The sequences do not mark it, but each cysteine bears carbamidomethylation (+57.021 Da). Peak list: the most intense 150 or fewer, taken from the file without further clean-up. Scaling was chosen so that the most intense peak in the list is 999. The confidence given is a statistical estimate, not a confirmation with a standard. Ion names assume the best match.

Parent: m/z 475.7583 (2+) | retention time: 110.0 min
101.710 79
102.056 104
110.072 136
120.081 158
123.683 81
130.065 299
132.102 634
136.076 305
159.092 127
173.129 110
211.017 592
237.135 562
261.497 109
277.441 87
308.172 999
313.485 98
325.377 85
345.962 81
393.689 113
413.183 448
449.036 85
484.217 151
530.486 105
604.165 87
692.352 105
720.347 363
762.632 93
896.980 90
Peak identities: 132.10: y(1) +L; 237.14: b(2) +VH; 308.17: b(3) +A; 720.35: b(6) +PWE; 692.35: a(6); 413.18: int. PWE; 484.22: int. APWE; 102.06: imm. E; 110.07: imm. H; 159.09: imm. W
First choice: VHAPWEVL, probability 0.95
Mods: none
Elemental formula: C46H67N11O11
Precursor mass error: -0.1 ppm
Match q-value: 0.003
Precursor neutral mass: 949.502 Da
Residues whose order the peaks leave open: V1-H2, P4-E6

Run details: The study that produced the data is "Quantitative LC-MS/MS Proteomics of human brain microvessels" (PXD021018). This one is from Homo sapiens. Sample details: material: brain microvessels; extract: tryptic peptides (FASP). The peptides result from digestion with trypsin. Peptides were fragmented with HCD and the spectra were recorded on Q Exactive HF.